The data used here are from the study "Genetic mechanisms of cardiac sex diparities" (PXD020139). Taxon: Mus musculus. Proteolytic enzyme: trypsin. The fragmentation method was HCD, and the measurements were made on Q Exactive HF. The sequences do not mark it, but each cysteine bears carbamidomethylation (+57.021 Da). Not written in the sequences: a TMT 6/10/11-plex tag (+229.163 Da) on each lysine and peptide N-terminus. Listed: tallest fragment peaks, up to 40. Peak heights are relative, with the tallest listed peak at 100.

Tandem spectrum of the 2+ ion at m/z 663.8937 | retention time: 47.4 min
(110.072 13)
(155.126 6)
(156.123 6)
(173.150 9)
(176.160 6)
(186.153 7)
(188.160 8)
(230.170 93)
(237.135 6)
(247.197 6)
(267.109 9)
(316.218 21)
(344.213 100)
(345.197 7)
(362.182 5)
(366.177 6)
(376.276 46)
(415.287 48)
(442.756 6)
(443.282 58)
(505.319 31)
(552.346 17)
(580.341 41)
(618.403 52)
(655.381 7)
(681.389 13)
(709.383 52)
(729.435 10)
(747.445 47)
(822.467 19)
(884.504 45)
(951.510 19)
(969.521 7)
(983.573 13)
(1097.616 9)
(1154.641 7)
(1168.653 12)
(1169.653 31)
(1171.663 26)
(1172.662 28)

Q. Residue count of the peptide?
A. The peptide has 7 residues.

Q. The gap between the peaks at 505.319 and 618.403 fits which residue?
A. The step is 113.084; leucine or isoleucine (L/I) has residue mass 113.084 and matches it.

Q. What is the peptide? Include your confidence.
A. NVHELEK
How sure: very high, 99%
Also possible: -

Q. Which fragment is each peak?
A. b1 (344.21) | intact tag (230.17) | b2 (443.28) | y3 (618.40) | b4 (709.38) | a2 (415.29) | y4 (747.45) | y1 (376.28) | y5 (884.50) | b3 (580.34) | y2 (505.32) | a1 (316.22) | b5 (822.47) | b6 (951.51) | a3 (552.35) | H immonium (110.07) | a4 (681.39) | y6 (983.57) | y4-18 (729.44) | int(HE) (267.11) | precursor-17^2 (655.38) | int(VHE) (366.18) | y5^2 (442.76) | int(VH) (237.14)

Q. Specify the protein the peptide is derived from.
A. Myosin-6 (Myh6, Q02566), residues 1524 to 1530; it is shared, with other genes numbering 2.

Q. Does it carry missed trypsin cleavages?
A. No site was missed.

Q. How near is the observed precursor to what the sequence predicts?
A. By calculation the m/z is 663.8927, which means an error of +1.5 ppm.